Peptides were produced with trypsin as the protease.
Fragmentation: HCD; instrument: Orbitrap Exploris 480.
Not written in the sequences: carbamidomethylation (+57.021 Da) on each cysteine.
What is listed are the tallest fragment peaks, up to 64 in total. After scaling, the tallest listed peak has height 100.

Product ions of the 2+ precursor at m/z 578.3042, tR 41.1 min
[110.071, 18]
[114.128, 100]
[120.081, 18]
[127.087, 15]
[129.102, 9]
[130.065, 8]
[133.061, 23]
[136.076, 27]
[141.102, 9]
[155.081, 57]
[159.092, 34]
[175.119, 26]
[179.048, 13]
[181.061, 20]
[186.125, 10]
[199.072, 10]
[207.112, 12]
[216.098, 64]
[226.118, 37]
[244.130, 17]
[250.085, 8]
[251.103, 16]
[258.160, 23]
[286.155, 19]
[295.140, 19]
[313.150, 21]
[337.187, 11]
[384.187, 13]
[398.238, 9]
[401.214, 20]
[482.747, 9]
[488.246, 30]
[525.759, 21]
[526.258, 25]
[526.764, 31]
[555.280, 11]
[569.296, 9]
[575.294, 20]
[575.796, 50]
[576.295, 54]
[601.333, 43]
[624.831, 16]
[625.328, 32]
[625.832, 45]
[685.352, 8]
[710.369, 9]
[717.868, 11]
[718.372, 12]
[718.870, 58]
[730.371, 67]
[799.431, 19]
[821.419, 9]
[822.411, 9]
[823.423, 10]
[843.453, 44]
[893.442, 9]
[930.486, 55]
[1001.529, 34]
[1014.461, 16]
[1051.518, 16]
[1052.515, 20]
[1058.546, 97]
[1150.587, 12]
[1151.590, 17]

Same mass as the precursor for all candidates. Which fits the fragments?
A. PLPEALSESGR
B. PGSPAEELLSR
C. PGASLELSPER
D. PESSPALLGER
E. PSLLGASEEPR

Chosen: C (PGASLELSPER).

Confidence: 99%
Assigned peaks: 1058.546 -> y10, 730.371 -> y6, 216.098 -> internal-GAS, 155.081 -> b2, 930.486 -> y8, 843.453 -> y7, 601.333 -> y5, 226.118 -> b3, 1001.529 -> y9, 488.246 -> y4, 175.119 -> y1, 313.150 -> b4, 401.214 -> y3, 295.140 -> b4-H2O, 127.087 -> a2, 384.187 -> y3-NH3, 555.280 -> b6, 569.296 -> parent-H2O++